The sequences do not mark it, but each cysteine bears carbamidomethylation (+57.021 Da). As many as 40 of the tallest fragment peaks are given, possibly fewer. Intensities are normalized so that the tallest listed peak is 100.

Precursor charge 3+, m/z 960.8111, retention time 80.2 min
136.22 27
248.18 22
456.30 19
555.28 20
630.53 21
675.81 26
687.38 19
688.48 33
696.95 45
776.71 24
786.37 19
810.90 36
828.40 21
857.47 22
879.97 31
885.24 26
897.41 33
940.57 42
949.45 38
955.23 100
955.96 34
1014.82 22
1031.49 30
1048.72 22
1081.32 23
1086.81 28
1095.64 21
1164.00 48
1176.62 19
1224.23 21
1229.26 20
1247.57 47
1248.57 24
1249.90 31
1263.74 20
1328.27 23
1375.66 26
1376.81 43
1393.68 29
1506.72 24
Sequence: no confident match

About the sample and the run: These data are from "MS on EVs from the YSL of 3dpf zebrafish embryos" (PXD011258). The biological source of the sample is Danio rerio. Sample conditions: material: extracellular vesicles. Proteins were cut into peptides with trypsin. Instrument: LTQ Orbitrap, HCD. Fragment tolerance: 0.5 m/z.